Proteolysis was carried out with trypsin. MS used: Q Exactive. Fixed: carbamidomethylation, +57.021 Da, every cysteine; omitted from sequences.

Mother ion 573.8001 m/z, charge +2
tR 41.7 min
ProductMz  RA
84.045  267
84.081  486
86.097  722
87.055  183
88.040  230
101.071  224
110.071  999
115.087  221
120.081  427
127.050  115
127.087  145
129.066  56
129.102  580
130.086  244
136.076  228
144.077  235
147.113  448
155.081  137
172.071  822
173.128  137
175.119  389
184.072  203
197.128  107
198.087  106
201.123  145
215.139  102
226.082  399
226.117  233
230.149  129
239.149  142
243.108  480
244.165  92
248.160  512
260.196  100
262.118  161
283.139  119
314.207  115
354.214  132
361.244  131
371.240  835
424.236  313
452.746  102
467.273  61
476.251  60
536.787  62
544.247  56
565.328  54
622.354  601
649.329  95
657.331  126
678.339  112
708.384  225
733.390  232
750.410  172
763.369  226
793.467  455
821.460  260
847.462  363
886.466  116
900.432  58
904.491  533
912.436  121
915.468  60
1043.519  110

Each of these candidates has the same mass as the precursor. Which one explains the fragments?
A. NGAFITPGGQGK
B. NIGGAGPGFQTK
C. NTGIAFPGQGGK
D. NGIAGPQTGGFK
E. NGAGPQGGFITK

E, i.e. NGAGPQGGFITK.

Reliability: 99%
Marked peaks:
84.045: immonium Q-17
84.081: immonium K-17
86.097: immonium L/I
87.055: a1
101.071: immonium Q
120.081: immonium F
127.087: internal-GP-28
129.066: internal-GA
129.102: y1-18
130.086: y1-17
144.077: a2
147.113: y1
155.081: internal-GP
172.071: b2
197.128: internal-IT-18
215.139: internal-IT
226.082: b3-17
226.117: internal-PQ
230.149: y2-18
243.108: b3
248.160: y2
262.118: internal-GGF
283.139: internal-GPQ
361.244: y3
424.236: y8(2+)
452.746: y9(2+)
565.328: y5
622.354: y6
733.390: y7-17
750.410: y7
847.462: y8
904.491: y9